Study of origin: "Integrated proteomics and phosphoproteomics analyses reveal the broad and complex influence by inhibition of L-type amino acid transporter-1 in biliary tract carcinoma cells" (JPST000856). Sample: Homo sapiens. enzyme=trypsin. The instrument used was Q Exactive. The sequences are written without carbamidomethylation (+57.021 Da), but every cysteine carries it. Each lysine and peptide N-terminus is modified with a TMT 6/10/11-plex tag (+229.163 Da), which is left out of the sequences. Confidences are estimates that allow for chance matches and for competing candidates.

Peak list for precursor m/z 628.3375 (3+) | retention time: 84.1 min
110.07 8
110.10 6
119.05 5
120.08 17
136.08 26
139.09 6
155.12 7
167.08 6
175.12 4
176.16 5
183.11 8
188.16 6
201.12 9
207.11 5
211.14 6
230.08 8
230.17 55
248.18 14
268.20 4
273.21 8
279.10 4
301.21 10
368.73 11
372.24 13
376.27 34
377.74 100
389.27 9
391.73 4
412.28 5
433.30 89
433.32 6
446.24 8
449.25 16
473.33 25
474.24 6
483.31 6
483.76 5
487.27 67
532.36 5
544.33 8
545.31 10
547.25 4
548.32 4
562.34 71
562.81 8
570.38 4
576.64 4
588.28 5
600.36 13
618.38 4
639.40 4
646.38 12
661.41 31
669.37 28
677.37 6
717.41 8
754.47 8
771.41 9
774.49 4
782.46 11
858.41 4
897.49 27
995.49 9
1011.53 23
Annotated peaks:
mz,ion
376.27,y1+
433.30,y2+
562.34,y3+
661.41,y4+
774.49,y5+
301.21,b1+
372.24,b2+
487.27,b3+
600.36,b4+
544.33,y3-H2O+
545.31,y3-NH3+
669.37,b5-H3PO4+
782.46,b6-H3PO4+
897.49,b7-H3PO4+
1011.53,b8-H3PO4+
273.21,a1+
230.08,int DN
230.17,intact tag
First choice: AADIS[Phospho]LDNLVEGK
Conf.: very high
Molecular formula: C73[13C]8H138N17[15N]2O29P
Theoretical neutral mass: 1881.9855 Da
Intensity explained: 54%
Bonds covered: 9 of 12
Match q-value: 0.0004
Residues the ladder does not order: S5-N8